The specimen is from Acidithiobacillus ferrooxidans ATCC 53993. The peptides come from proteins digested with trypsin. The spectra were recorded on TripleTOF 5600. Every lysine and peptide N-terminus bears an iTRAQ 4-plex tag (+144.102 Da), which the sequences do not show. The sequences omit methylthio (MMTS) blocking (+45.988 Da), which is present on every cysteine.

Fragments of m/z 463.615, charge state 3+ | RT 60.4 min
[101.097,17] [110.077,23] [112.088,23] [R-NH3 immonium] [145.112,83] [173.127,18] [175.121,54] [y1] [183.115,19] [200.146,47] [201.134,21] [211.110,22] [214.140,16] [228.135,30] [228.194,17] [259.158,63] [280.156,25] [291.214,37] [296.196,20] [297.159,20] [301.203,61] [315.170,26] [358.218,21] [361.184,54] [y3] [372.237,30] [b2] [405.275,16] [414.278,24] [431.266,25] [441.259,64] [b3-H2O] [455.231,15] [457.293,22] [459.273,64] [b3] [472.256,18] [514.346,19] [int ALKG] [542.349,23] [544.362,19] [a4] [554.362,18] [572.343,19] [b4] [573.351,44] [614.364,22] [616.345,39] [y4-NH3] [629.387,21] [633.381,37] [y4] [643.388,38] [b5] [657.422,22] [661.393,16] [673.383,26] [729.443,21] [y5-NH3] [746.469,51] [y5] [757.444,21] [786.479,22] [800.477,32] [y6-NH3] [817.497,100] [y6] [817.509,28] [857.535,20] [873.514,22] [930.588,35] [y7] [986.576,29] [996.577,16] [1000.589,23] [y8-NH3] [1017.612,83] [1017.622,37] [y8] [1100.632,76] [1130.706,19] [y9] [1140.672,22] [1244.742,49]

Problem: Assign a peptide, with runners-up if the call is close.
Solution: NLSIALKGER
Est. probability: 0.99
Competing matches: none

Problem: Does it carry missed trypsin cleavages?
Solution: 1, located after K7.

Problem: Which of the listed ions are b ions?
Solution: b2, b3, b4 and b5.

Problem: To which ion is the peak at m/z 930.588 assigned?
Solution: m/z 930.588 is due to y7, that is, the last 7 residues (IALKGER), charge 1+.

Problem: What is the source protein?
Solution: Sigma-54-dependent Fis family transcriptional regulator (DN052_12855, A0A2W1K1L6), residues 448 to 457; number of other genes with the same peptide: 1.